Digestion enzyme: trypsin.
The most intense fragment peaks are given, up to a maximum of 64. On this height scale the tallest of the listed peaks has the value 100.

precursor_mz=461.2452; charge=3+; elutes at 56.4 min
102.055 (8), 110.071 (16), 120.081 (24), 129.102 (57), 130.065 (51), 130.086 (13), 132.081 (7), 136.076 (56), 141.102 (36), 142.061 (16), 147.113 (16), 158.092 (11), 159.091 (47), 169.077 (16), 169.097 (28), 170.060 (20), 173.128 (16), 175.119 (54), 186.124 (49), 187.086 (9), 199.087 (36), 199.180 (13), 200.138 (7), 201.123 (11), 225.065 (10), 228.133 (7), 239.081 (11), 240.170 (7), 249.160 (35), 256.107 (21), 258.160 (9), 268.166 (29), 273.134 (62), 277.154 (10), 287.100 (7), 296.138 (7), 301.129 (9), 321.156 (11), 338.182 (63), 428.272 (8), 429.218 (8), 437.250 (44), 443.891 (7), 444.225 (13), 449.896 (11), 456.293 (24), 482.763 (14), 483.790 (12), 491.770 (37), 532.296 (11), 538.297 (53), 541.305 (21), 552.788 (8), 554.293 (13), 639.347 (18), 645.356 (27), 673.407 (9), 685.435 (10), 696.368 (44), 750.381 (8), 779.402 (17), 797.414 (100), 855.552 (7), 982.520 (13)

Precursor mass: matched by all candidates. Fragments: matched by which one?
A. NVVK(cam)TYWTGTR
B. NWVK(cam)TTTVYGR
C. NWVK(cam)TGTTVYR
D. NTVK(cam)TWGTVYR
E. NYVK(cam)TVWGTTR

Candidate C. Per candidate, the matched b and y ions number 1 for A, 7 for B, 10 for C, 4 for D and 1 for E.

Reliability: strong, 90%
Peaks accounted for: 136.076: immonium Y; 158.092: y1-NH3; 159.091: immonium W; 173.128: TV-CO internal; 175.119: y1; 201.123: TV internal; 273.134: a2; 301.129: b2; 321.156: y2-NH3; 338.182: y2; 437.250: y3; 482.763: y8-H2O^2; 491.770: y8^2; 532.296: y9-H2O^2; 538.297: y4; 541.305: y9^2; 639.347: y5; 696.368: y6; 779.402: y7-H2O; 797.414: y7